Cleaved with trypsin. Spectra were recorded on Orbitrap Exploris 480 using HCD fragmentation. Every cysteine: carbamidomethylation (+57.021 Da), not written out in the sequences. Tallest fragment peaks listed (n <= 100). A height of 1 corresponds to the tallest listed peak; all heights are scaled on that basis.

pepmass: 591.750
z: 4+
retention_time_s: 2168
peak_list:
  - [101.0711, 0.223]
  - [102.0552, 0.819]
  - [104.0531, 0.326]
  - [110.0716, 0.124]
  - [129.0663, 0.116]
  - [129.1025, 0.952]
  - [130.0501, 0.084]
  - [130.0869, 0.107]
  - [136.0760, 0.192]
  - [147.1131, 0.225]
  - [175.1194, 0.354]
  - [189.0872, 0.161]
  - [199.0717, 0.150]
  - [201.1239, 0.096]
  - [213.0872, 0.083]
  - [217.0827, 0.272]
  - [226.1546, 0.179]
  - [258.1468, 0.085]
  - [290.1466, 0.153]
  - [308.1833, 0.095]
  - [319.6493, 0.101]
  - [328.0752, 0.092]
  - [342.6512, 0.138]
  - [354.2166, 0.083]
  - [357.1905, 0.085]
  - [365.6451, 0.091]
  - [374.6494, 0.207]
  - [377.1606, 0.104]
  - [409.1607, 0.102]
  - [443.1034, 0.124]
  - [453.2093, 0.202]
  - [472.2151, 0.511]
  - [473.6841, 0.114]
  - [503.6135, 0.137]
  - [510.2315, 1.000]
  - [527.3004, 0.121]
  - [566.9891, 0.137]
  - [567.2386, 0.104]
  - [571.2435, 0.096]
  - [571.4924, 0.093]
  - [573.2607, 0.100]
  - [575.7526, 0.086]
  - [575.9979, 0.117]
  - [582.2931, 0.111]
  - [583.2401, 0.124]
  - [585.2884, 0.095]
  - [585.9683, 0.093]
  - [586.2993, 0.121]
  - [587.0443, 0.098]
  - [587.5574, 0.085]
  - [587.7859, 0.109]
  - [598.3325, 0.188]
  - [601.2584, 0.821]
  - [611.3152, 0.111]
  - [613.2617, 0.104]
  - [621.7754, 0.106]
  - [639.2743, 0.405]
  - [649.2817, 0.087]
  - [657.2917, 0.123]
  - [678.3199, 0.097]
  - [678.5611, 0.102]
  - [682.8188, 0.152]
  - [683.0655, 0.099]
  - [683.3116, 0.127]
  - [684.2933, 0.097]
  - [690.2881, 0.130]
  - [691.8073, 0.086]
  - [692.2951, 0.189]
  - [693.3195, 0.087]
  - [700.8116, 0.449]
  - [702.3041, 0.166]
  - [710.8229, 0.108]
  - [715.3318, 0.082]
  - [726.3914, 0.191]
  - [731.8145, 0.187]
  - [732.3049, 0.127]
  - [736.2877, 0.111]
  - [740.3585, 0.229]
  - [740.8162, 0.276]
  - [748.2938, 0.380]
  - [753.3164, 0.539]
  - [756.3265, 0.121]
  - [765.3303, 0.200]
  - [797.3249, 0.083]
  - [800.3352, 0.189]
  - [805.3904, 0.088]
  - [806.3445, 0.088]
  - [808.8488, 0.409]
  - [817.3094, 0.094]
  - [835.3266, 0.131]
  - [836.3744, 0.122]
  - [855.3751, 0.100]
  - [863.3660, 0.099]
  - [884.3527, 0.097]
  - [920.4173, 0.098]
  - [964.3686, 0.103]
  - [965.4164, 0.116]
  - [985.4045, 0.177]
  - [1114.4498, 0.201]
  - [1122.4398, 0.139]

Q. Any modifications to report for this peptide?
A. Yes, the peptide is modified: oxidation on M6.

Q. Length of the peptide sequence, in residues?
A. 20 residues.

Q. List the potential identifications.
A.
  READEM(ox)SESAKETMNEGYDR 99%

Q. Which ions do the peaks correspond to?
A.
  102.0552 imm(E)
  104.0531 imm(M)
  136.0760 imm(Y)
  175.1194 y1
  189.0872 SE-CO internal
  199.0717 SE-H2O internal
  217.0827 SE internal
  258.1468 KE internal
  290.1466 y2
  357.1905 b3
  365.6451 b6-H2O++
  374.6494 b6++
  377.1606 y6++
  409.1607 b7-H2O++
  453.2093 y3
  472.2151 b4
  473.6841 b8-H2O++
  510.2315 y4
  573.2607 a5
  575.7526 precursor-CH4SO++++
  575.9979 precursor-CH4SO++++ isotope
  601.2584 b5
  613.2617 y10-NH3++
  621.7754 y10++
  639.2743 y5
  657.2917 y11++
  684.2933 b6-CH4SO
  690.2881 b12++
  691.8073 y12-H2O++
  700.8116 y12++
  731.8145 b13-H2O++
  732.3049 b13-NH3++
  736.2877 y6-NH3
  740.8162 b13++
  748.2938 b6
  753.3164 y6
  756.3265 y13-H2O++
  765.3303 y13++
  797.3249 b14-H2O++
  800.3352 y14-NH3++
  808.8488 y14++
  817.3094 b7-H2O
  835.3266 b7
  884.3527 y7
  964.3686 b8
  985.4045 y8
  1114.4498 y9
  1122.4398 b10

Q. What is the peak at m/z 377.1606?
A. m/z 377.1606, ion y6++, the last 6 residues (NEGYDR), charge 2+.

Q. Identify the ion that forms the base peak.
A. Ion y4 is the peak at m/z 510.2315: the last 4 residues (GYDR), charge 1+.